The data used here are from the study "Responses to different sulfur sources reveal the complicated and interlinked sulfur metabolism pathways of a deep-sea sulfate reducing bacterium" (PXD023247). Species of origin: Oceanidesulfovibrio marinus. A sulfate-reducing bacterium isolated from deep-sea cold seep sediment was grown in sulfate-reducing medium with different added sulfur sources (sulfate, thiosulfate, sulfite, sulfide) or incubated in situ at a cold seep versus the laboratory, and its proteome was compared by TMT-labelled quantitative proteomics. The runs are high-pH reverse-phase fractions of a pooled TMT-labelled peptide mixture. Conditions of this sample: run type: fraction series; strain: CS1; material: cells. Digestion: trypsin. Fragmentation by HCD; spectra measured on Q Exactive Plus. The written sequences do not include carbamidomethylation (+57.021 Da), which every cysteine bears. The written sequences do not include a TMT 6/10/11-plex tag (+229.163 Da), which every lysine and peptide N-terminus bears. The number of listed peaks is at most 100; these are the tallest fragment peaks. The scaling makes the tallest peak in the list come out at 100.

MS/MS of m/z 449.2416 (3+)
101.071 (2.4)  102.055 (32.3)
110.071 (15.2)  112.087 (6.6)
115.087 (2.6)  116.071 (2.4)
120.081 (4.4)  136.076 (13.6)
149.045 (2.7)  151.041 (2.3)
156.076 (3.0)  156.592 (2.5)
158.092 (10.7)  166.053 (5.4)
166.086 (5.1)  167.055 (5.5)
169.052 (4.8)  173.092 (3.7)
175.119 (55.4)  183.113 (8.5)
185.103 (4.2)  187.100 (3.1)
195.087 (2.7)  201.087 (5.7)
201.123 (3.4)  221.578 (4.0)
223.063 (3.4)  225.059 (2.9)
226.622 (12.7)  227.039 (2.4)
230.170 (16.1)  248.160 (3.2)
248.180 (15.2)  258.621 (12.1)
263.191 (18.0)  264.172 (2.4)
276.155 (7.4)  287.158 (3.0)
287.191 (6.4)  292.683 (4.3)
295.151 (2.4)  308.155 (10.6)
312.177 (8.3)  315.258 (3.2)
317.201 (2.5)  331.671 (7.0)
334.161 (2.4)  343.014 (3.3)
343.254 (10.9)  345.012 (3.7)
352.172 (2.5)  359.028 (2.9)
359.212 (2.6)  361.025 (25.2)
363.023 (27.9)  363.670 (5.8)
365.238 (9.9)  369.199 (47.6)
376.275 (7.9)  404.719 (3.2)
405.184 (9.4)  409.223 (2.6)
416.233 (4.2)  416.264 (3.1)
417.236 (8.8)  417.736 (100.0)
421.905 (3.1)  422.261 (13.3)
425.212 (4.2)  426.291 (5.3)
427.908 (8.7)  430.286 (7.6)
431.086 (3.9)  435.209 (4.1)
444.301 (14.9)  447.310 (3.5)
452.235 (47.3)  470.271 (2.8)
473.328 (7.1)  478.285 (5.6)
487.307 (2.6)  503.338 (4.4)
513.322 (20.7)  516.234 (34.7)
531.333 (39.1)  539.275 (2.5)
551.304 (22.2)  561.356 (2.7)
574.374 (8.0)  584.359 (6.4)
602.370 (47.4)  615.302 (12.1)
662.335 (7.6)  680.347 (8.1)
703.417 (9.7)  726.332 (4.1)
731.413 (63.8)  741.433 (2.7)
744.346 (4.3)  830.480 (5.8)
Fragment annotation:
y1	175.119
y2	312.177
y2++	156.592
y3	369.199
y3++	185.103
y4	516.234
y4++	258.621
y5	615.302
y5++	308.155
y6	744.346
b1	343.254
b2	444.301
b3	531.333
b4	602.370
b5	731.413
b6	830.480
y1-NH3	158.092
y2-NH3	295.151
y3-NH3	352.172
y4-CH4SO	452.235
y4-CH4SO++	226.622
y5-CH4SO	551.304
y5-CH4SO++	276.155
y6-CH4SO	680.347
y6-H2O	726.332
y6-H2O++	363.670
b2-H2O	426.291
b3-H2O	513.322
b4-H2O	584.359
a1	315.258
a3	503.338
a4	574.374
a5	703.417
p-CH4SO+++	427.908
int(AE-CO)	173.092
int(GH)	195.087
int(AE)	201.087
immonium E	102.055
immonium H	110.071
immonium R-NH3	112.087
whole tag	230.170
Candidate: LTSAEVM[Oxidation]GHR (almost certain, 99%)
Chemical formula: C53[13C]4H97N16[15N]O18S | Mass error: +0.5 ppm | Intensity explained: 60% | Bond coverage: 9 of 9 | Source protein: D-galactarate dehydratase (DQK91_14340, A0A6P1ZDD1) | Position in protein: 366-375 | Precursor neutral mass: 1344.703 Da | Order taken from the database: none